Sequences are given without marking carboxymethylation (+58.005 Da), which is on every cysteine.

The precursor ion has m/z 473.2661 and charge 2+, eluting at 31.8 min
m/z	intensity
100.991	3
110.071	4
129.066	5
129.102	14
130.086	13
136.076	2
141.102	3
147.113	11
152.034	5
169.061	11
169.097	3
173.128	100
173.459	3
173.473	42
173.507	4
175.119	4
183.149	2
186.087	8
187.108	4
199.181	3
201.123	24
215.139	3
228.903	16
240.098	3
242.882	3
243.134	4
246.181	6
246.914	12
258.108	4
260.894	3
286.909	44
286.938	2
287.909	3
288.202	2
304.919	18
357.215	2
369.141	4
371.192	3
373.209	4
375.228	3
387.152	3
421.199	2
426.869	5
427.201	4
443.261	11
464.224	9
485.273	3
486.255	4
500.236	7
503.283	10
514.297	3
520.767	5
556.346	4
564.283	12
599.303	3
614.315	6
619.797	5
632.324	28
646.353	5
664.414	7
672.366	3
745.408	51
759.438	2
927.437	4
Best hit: SLIEQEVK
Certainty: strong, 90%
Other contenders: SLLEQEVK (very weak, 5%)
The sequence fits with Ile and with Leu.
Intensity explained: 51%; Bonds covered: 6 of 7; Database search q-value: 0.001; Residues whose order the peaks leave open: S1-L2
Peak assignments (top candidate): 129.10: y1-H2O, 130.09: y1-NH3, 147.11: y1, 173.13: a2, 201.12: b2, 215.14: internal-IE-CO, 240.10: internal-EQ-H2O, 243.13: internal-IE, 246.18: y2, 258.11: internal-EQ, 357.22: y3-H2O, 369.14: internal-EQE-H2O, 371.19: internal-IEQ, 373.21: y6++, 375.23: y3, 387.15: internal-EQE, 485.27: y4-H2O, 486.26: y4-NH3, 500.24: internal-IEQE, 503.28: y4, 614.32: y5-H2O, 632.32: y5, 745.41: y6

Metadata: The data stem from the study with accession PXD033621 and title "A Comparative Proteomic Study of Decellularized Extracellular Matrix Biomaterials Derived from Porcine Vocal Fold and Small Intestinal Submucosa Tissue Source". Organism: Sus scrofa. Sample details: material: vocal fold; treatment: native (not decellularized). Digest: trypsin. Data were collected on Orbitrap Fusion.